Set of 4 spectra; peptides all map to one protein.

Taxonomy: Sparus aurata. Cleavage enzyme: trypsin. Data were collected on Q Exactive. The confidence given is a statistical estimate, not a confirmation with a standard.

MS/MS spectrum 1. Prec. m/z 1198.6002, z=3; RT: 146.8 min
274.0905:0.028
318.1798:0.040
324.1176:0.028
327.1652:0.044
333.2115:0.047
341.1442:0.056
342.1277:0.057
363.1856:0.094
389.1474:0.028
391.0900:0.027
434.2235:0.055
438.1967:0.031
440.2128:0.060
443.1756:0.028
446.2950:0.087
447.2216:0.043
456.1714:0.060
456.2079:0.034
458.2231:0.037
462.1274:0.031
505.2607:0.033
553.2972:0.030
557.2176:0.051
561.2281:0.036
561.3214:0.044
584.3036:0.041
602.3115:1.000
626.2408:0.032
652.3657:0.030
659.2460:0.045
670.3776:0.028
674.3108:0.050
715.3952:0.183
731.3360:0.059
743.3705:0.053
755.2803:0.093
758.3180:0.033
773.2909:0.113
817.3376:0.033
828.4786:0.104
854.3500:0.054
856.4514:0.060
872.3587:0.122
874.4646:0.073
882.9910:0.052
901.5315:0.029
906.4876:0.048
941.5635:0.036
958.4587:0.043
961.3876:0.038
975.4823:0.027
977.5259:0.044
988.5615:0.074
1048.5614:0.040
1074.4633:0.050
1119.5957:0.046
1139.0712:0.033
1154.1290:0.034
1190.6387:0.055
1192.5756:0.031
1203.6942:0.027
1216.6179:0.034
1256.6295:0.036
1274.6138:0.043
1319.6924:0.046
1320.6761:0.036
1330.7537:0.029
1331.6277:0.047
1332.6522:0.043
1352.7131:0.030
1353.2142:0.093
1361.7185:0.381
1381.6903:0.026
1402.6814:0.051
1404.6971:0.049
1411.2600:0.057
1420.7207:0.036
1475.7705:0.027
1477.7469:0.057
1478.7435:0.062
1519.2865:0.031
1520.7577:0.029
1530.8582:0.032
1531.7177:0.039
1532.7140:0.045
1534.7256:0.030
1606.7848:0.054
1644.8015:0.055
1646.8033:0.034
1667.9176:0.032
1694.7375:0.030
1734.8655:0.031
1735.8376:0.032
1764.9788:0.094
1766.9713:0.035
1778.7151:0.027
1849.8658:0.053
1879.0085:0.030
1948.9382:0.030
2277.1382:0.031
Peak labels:
333.21 → y3
446.30 → y4
561.32 → y5
901.53 → y9
988.56 → y10
1330.75 → y13
1530.86 → y15
1667.92 → y16
1764.98 → y17
882.99 → y17^2
1879.01 → y18
1154.13 → y22^2
1361.72 → y26^2
1411.26 → y27^2
1475.77 → y28^2
1519.29 → y29^2
341.14 → b3
456.17 → b4
557.22 → b5
773.29 → b7
872.36 → b8
1352.71 → y26-18^2
1353.21 → y26-17^2
324.12 → b3-17
626.24 → b6-18
755.28 → b7-18
854.35 → b8-18
318.18 → internal-GFL
342.13 → internal-PED
440.21 → internal-EVPN
443.18 → internal-PEDT
659.25 → internal-PEDTSE
Match: NPEDTSEVPNGFLSDINPHSLQTISGALVDISVK
Estimated confidence: firm

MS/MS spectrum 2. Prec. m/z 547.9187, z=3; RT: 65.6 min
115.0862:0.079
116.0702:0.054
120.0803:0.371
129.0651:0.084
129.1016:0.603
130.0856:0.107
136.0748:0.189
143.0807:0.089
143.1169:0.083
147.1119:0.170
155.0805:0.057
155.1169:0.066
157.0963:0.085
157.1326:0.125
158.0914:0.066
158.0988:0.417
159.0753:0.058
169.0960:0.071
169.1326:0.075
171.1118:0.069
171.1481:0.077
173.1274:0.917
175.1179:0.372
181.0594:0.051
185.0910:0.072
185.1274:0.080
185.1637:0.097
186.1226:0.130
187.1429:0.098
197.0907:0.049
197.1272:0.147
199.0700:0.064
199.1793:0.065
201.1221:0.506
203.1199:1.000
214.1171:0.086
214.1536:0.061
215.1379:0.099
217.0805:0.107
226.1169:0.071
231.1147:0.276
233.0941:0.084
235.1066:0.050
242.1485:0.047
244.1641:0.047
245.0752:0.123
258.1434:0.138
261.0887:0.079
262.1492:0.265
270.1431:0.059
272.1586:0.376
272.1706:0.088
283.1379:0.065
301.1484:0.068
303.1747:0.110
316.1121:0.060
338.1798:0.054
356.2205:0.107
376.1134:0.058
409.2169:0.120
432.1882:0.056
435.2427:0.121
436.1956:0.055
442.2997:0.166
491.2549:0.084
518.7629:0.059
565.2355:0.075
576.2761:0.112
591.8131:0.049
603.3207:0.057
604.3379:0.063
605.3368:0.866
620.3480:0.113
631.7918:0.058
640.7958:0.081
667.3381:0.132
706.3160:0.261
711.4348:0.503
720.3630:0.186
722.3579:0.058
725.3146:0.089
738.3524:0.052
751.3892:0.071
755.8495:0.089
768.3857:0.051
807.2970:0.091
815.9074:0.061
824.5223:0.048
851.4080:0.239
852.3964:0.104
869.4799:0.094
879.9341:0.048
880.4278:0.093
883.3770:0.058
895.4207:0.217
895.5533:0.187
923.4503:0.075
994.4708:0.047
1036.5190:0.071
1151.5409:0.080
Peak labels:
175.12 → y1
338.18 → y2
409.22 → y3
605.34 → y5
303.17 → y5^2
720.36 → y6
851.41 → y7
1036.52 → y9
518.76 → y9^2
1151.54 → y10
576.28 → y10^2
640.80 → y11^2
706.32 → y12^2
755.85 → y13^2
231.11 → b2
158.09 → y1-17
491.25 → y4-17
631.79 → y11-18^2
725.31 → b13-18^2
203.12 → a2
301.15 → internal-DGK
376.11 → internal-MED
432.19 → internal-DGKM
136.07 → immonium Y
Match: MVMEDGKMDPVAYR
Estimated confidence: firm

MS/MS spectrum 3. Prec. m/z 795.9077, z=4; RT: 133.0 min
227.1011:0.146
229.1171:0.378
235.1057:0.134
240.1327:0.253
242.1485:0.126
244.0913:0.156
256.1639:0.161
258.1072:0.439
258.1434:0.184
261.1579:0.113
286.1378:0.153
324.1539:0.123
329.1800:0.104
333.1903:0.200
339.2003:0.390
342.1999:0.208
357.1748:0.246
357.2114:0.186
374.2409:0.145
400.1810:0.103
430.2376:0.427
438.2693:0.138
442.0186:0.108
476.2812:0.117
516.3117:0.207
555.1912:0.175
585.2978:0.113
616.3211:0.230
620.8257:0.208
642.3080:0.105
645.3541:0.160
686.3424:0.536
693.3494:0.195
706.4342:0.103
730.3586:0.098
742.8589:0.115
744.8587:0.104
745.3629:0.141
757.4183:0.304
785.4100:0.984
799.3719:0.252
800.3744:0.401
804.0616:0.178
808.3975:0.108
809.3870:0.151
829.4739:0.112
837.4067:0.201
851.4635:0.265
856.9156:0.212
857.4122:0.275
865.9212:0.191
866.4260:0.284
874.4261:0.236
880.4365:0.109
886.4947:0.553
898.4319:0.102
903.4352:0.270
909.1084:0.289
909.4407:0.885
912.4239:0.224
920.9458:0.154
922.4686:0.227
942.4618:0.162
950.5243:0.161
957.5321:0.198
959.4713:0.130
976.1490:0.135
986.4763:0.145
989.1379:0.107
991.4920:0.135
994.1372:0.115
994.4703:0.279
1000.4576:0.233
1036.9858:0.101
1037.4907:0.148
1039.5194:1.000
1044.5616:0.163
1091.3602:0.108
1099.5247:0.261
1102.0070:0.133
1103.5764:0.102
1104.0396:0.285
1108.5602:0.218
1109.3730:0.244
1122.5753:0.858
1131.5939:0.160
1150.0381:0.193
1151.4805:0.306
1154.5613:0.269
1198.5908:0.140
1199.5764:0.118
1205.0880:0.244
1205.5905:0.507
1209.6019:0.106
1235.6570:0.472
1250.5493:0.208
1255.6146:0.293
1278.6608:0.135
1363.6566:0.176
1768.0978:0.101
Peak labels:
430.24 → y4
986.48 → y9
744.86 → y13^2
809.39 → y14^2
865.92 → y15^2
922.47 → y16^2
1039.52 → y18^2
693.35 → y18^3
1104.04 → y19^2
1154.56 → y20^2
1255.61 → y22^2
837.41 → y22^3
909.11 → y24^3
256.16 → b3
357.21 → b4
1205.09 → b22^2
800.37 → y14-18^2
856.92 → y15-18^2
857.41 → y15-17^2
339.20 → b4-18
438.27 → b5-18
240.13 → internal-GVT-18
258.14 → internal-GVT
745.36 → y13^2 isotope
866.43 → y15^2 isotope
909.44 → y24^3 isotope
1205.59 → b22^2 isotope
Match: VGVTVSQTTTEPHLLESC[Carbamidomethyl]VRDVLNDSAPR
Estimated confidence: firm

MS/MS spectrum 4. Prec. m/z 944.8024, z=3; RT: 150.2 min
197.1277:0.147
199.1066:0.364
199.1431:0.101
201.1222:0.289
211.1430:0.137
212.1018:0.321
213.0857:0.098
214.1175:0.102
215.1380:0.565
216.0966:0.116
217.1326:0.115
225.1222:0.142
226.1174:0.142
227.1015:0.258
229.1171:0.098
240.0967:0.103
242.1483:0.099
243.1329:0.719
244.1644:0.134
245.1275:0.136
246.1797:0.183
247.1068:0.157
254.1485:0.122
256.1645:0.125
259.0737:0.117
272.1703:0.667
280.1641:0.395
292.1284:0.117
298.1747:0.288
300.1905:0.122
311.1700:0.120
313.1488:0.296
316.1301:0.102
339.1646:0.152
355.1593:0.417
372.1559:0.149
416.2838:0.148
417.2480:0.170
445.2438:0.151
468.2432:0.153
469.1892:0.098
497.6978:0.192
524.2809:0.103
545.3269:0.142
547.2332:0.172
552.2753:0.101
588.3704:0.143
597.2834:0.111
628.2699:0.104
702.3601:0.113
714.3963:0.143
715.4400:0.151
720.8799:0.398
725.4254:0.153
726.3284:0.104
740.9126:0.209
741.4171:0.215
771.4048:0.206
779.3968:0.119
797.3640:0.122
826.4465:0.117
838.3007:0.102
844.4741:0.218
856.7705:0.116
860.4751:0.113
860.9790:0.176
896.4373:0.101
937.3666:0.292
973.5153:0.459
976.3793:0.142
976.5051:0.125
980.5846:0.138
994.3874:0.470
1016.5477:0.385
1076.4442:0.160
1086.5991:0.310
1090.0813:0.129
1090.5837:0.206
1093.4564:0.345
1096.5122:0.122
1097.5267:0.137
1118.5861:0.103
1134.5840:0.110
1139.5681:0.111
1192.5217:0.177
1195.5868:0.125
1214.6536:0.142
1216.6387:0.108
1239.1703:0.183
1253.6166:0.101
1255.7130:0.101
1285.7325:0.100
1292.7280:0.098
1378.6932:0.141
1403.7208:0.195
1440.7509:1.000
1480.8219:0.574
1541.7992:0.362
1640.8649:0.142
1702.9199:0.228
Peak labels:
246.18 → y2
416.28 → y4
545.33 → y5
844.47 → y8
973.52 → y9
1086.60 → y10
1214.65 → y11
1440.75 → y13
720.88 → y13^2
1541.80 → y14
771.40 → y14^2
1640.86 → y15
292.13 → b2
838.30 → b7
937.37 → b8
994.39 → b9
1093.46 → b10
1192.52 → b11
976.38 → b9-18
214.12 → internal-GVG
256.16 → internal-VGV
280.16 → internal-VTP-18
298.17 → internal-VTP
300.19 → internal-VVT
355.16 → internal-PEQ
468.24 → internal-PEQI
597.28 → internal-PEQIE
726.33 → internal-PEQIEE
Match: QYEEAC[Carbamidomethyl]GVGVVVTPEQIEEAVEAVVK
Estimated confidence: firm

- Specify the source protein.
  Glutamine--tRNA ligase (QARS1, A0A671WX03).

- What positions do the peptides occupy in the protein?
  QYEEACGVGVVVTPEQIEEAVEAVVK (105-130), MVMEDGKMDPVAYR (405-418), VGVTVSQTTTEPHLLESCVRDVLNDSAPR (538-566), NPEDTSEVPNGFLSDINPHSLQTISGALVDISVK (699-732).

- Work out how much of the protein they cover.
  They cover 13% of the protein, 103 of its 774 residues.